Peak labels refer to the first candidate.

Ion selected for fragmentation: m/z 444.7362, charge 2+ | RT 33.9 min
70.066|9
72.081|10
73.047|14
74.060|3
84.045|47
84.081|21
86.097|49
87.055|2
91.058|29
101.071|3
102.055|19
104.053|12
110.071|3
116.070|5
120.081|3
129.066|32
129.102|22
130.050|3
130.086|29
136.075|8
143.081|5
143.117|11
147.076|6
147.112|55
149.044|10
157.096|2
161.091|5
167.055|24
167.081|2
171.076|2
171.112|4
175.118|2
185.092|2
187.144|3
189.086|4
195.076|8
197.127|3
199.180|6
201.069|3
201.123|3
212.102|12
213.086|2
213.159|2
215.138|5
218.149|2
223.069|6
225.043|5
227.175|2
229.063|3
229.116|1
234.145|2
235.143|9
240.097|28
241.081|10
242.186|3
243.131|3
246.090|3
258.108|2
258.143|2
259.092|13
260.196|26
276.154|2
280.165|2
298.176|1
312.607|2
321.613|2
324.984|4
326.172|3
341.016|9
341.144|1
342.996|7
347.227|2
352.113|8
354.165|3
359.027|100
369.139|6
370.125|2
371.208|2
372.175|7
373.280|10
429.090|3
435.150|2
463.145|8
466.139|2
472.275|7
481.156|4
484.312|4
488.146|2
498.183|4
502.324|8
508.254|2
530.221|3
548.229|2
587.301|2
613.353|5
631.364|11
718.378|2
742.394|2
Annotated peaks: y(1) +K at 147.112 | y(2) +L at 260.196 | y(3) +L at 373.280 | y(4) +E at 502.324 | y(5) +E at 631.364 | b(2) +EQ at 258.108 | y(1)-H2O at 129.102 | y(1)-NH3 at 130.086 | y(2)-H2O at 242.186 | y(4)-H2O at 484.312 | y(5)-H2O at 613.353 | y(6)-NH3 at 742.394 | y(6)-H2O^2+ at 371.208 | b(2)-H2O at 240.097 | b(2)-NH3 at 241.081 | b(3)-H2O at 369.139 | b(3)-NH3 at 370.125 | b(4)-H2O at 498.183 | a(1) at 102.055 | internal EEL-H2O at 354.165 | internal EEL at 372.175 | immonium E-H2O at 84.045 | immonium K-NH3 at 84.081 | immonium L/I at 86.097 | immonium Q at 101.071
First choice: EQEELLK
Posterior probability: 55%
Other possibilities: EQEELIK (45%)
Mass alone cannot separate the I and L versions.
Observed mass: 887.458 Da

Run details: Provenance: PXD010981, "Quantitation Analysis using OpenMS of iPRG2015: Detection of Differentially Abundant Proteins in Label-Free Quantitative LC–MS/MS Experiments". Material from Saccharomyces cerevisiae was analysed. Yeast tryptic digest (200 ng) spiked with six protein digests; reduced, iodoacetamide-alkylated, trypsin digested; 110 min C18 nanoLC gradient on Easy-nLC 1000; Q Exactive DDA top-10 HCD, profile mode. The sample: strain: S288c (ATCC 204508); material: tryptic digest of whole cells with spiked-in protein digests; spike-in mixture: sample 1. The sample was digested using trypsin. Peptides were fragmented with HCD and the spectra were recorded on Q Exactive.